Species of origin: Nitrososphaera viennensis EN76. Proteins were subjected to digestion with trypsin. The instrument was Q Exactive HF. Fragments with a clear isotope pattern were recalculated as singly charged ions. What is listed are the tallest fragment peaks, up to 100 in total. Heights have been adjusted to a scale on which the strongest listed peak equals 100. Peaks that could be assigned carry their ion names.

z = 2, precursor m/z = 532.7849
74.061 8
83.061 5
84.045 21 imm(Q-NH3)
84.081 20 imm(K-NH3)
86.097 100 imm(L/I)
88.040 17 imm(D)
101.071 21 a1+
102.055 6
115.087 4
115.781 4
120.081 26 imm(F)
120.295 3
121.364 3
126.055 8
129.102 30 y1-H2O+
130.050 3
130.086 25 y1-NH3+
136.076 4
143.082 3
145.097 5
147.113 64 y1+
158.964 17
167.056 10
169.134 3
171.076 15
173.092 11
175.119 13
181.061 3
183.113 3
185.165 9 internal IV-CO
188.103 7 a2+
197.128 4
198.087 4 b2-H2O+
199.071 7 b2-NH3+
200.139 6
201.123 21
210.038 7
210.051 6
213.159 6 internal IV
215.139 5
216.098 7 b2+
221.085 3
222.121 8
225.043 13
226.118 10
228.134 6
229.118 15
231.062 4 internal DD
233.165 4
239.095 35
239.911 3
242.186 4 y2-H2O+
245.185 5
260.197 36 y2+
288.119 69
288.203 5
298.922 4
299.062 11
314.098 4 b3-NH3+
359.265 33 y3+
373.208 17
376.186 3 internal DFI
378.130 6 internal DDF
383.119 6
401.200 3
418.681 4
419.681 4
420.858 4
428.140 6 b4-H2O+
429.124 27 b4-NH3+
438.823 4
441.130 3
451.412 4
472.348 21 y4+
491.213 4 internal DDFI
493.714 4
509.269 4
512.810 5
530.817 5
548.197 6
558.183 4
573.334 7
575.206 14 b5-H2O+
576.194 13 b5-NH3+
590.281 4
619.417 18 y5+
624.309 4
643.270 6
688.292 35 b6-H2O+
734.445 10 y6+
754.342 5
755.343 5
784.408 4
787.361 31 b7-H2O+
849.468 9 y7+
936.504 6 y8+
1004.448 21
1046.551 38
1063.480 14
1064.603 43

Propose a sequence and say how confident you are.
{"QSDDFIVIK": 0.99}